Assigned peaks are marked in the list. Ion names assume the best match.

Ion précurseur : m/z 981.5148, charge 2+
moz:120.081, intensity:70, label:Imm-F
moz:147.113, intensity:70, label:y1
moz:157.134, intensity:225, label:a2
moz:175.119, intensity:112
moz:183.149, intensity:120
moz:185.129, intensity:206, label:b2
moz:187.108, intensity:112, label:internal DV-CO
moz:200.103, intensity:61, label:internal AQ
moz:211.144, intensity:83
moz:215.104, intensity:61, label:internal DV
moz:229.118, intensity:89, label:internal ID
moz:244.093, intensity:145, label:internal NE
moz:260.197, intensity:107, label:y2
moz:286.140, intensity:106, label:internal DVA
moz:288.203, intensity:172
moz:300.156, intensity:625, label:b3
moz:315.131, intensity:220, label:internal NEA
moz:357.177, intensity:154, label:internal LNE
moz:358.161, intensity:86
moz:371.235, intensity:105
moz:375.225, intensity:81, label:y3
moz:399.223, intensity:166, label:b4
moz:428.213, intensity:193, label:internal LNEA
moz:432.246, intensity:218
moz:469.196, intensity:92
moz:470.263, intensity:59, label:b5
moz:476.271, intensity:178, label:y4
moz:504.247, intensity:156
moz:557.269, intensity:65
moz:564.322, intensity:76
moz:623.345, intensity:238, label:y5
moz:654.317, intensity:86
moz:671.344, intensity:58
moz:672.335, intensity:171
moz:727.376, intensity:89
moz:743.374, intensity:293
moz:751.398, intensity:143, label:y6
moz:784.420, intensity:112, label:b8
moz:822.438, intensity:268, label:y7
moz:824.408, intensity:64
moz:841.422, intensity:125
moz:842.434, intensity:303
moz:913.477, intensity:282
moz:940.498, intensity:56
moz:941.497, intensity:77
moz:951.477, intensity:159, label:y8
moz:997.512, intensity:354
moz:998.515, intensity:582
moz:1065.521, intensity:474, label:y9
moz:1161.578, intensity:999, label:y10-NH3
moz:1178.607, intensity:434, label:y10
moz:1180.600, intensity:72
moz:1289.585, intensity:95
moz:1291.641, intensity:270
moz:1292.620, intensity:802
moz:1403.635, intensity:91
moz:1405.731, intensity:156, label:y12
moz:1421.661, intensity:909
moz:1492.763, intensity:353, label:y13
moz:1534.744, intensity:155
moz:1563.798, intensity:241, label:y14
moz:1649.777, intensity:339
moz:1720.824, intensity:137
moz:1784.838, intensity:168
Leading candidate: AIDVASNLLNEAQFTDLK
Certainty: secure, 99%
Next best: none
Error: +2.3 ppm
Matched intensity: 49%
Protein's organism: Trichoplusia ni
Measured neutral mass: 1961.015 Da
Order taken from the database: A1-I2, N7-L8

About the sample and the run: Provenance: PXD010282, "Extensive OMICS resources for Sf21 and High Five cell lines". The study's record names Spodoptera frugiperda and Trichoplusia ni. Sample details: strain: High Five; material: cells; extract: tryptic peptides, high pH reversed-phase prefractionated; method: MaxQuant Andromeda peak list, HCD FTMS. enzyme=trypsin. Peaks come from MaxQuant's processed lists, in which most multiply charged fragments are given as 1+.